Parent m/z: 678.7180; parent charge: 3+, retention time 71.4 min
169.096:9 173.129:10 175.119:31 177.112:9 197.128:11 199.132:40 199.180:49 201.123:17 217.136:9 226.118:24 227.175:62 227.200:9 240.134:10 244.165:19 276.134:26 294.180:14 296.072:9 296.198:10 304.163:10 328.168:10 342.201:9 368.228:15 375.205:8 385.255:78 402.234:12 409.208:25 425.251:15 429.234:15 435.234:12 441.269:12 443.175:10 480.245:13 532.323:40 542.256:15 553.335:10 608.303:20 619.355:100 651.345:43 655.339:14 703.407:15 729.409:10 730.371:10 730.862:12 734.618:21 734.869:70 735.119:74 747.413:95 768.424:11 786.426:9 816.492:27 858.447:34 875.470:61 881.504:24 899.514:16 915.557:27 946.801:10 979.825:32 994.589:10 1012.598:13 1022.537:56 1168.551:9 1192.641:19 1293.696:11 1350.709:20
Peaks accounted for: 175.119: y1 | 385.255: y3 | 532.323: y4 | 619.355: y5 | 747.413: y6 | 875.470: y7 | 1022.537: y8 | 1192.641: y10 | 1293.696: y11 | 1350.709: y12 | 227.175: b2 | 899.514: b10 | 1012.598: b11 | 368.228: y3-NH3 | 729.409: y6-H2O | 858.447: y7-NH3 | 429.234: y7-H2O²⁺ | 553.335: b6-H2O | 881.504: b10-H2O | 994.589: b11-H2O | 199.180: a2 | 173.129: LS-CO internal | 201.123: LS internal | 276.134: FQ internal
Match: LLLSGSLGTGLFQQSFPLR
Estimated probability: 99%
PTMs: none | Chemical formula: C94H152N24O26 | Theoretical neutral mass: 2033.1310 Da | Precursor mass error: +0.6 ppm | Explained intensity: 53% | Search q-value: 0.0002 | Protein match: Acyl-coenzyme A oxidase (Dmel\CG4586, Q9W3U0) | Residues: 100-118

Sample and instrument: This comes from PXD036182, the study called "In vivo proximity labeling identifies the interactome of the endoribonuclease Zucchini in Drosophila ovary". The sample material stems from Drosophila melanogaster. Sample conditions: material: ovary; extract: streptavidin-enriched biotinylated peptides. Protein digestion was performed with trypsin. MS2 spectra: HCD, acquired on Orbitrap Eclipse.